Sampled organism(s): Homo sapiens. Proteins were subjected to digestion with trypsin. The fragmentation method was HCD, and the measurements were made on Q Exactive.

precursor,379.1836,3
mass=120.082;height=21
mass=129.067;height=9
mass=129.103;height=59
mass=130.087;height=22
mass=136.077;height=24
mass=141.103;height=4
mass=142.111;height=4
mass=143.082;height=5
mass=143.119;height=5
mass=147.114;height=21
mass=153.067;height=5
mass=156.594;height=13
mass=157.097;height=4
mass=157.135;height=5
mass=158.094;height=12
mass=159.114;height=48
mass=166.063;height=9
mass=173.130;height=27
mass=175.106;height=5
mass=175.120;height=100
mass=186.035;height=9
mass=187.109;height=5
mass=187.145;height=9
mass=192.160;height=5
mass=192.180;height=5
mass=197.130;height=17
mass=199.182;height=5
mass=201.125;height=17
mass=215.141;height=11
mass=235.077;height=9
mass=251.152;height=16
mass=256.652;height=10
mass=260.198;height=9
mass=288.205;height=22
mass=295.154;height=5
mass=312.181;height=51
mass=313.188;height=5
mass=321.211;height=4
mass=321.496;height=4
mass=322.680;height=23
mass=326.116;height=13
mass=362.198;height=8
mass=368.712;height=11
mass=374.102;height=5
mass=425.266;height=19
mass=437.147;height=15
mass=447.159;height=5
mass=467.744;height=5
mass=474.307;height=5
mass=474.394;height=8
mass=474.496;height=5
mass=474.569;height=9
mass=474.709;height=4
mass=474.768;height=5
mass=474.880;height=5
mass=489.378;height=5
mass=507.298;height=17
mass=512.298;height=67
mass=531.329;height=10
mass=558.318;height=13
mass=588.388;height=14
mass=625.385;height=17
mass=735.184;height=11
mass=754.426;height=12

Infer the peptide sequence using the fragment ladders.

Converting the precursor at m/z 379.1836 (3+) to neutral mass gives 1134.529 Da.

Starting from water plus a proton (19.018), the y series reads from the C-terminus:
y1 175.120: +156.102 = R
y2 312.181: +137.061 = H
y3 425.266: +113.085 = L/I
y4 512.298: +87.032 = S
y5 625.385: +113.087 = L/I
y6 754.426: +129.041 = E
Last y ion to MH+: 381.11 = a gap that this step does not resolve

That gives <gap 381.11>ELSLHR; these steps do not settle the rest. L = Leu or Ile.

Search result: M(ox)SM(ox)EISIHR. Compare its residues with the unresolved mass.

Gap 381.11 -> M(ox)SM(ox) (381.103)
Its calculated mass is 1134.516 Da, and the precursor gives 1134.529.

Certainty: very high
Assigned peaks: y2++ 156.594, y2++ iso1 157.097, y1-NH3 158.094, y1 175.120, b2 235.077, y4++ 256.652, y2-NH3 295.154, y2 312.181, y6-H2O++ 368.712, y3 425.266, b4-CH4SO 447.159, y4 512.298, y5 625.385, y6 754.426